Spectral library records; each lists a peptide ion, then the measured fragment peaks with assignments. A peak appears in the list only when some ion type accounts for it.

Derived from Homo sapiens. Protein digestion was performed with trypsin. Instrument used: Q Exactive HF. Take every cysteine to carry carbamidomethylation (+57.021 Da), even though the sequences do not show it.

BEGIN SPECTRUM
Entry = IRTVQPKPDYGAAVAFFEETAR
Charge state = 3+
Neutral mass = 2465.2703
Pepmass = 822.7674
M/Z | Rel. Int. | ion
:-: | :-: | :-:
598.367 | 100 | b5
970.466 | 77 | y8
1069.530 | 45 | y9
899.428 | 44 | y7
226.155 | 28 | internal PK
1140.563 | 25 | y10
752.356 | 22 | y6
213.087 | 18 | internal PD
136.076 | 17 | imm. Y
1268.612 | 16 | y12
470.306 | 15 | b4
570.371 | 13 | a5
175.120 | 8 | y1
518.302 | 8 | b9++
605.287 | 7 | y5
575.246 | 7 | internal PDYGAA
748.909 | 7 | b14++
1431.701 | 7 | y13
504.207 | 6 | internal PDYGA
1212.604 | 6 | y11 isotope
1035.579 | 6 | b9
699.379 | 6 | b13++
476.244 | 6 | y4
663.870 | 6 | b12++
120.081 | 5 | imm. F
460.788 | 5 | b8++
433.170 | 5 | internal PDYG
1211.600 | 5 | y11
376.151 | 5 | internal PDY
1546.712 | 4 | y14
185.091 | 4 | internal PD-CO
END SPECTRUM
Certainty: 99%

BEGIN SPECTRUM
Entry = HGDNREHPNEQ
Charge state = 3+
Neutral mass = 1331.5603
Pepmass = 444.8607
M/Z | Rel. Int. | ion
:-: | :-: | :-:
110.072 | 100 | imm. H
423.683 | 84 | b7++
130.050 | 38 | y1-NH3
147.076 | 30 | y1
212.103 | 27 | internal PN
310.114 | 27 | b3
341.146 | 19 | internal PNE
846.363 | 19 | b7
709.305 | 16 | b6
529.231 | 15 | b9++
537.251 | 14 | internal NREH
102.055 | 14 | imm. E
681.306 | 13 | a6
195.090 | 13 | b2
292.104 | 10 | b3-H2O
258.108 | 10 | y2-H2O
580.256 | 9 | b5
101.071 | 9 | imm. Q
414.680 | 8 | b7-H2O++
184.108 | 7 | internal PN-CO
520.226 | 4 | b9-H2O++
593.753 | 4 | b10++
355.153 | 4 | b6++
487.215 | 4 | y4
244.093 | 3 | internal NE
585.240 | 3 | b10-NH3++
129.066 | 3 | y1-H2O
472.210 | 3 | b8++
323.134 | 2 | internal PNE-H2O
390.163 | 2 | y3
END SPECTRUM
Certainty: 99%

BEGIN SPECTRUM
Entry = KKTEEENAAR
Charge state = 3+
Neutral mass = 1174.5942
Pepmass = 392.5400
M/Z | Rel. Int. | ion
:-: | :-: | :-:
129.102 | 100 | b2++
317.194 | 62 | y3
175.119 | 49 | y1
745.384 | 36 | b6
616.337 | 28 | b5
246.156 | 11 | y2
102.056 | 11 | imm. E
112.088 | 9 | imm. R-NH3
END SPECTRUM
Certainty: 99%